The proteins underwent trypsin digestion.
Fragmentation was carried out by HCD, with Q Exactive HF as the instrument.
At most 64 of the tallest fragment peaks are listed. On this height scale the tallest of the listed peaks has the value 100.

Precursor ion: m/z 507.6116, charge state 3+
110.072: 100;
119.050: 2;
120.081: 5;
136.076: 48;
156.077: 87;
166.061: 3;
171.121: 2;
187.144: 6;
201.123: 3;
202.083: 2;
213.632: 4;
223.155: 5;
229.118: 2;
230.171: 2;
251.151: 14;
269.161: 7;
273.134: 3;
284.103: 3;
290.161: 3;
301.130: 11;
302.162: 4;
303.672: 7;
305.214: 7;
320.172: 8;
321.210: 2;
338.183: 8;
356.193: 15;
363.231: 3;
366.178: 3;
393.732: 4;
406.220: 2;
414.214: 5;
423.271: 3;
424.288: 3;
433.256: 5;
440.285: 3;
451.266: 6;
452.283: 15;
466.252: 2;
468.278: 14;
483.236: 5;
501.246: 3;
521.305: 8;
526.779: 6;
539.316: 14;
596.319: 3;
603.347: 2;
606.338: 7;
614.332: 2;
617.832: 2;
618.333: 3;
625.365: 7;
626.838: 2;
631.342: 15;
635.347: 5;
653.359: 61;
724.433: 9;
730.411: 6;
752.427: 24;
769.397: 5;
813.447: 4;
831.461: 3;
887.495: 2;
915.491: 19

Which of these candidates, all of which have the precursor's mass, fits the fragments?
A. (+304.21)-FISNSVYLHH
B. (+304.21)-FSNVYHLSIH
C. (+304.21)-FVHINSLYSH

Candidate B: (+304.21)-FSNVYHLSIH. The b and y ions that match come to 3 for A, 13 for B and 2 for C.

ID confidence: very high
Matched peaks:
ion	m/z
y1	156.08
y2	269.16
y3	356.19
y5	606.34
y5++	303.67
y6	769.40
y7+++	290.16
b1	452.28
b2	539.32
b3	653.36
b4	752.43
b5	915.49
b6++	526.78
b8++	626.84
y2-H2O	251.15
y3-H2O	338.18
y4-H2O	451.27
b2-H2O	521.31
b3-H2O	635.35
b8-H2O++	617.83
a1	424.29
a3	625.37
a4	724.43
a5	887.50
int. LS	201.12
int. SN	202.08
int. YH-CO	273.13
int. YH	301.13
int. YHL	414.21
int. YHLS	501.25
imm H	110.07
imm F	120.08
imm Y	136.08
tag ion	305.21
b8-H2O++ iso1	618.33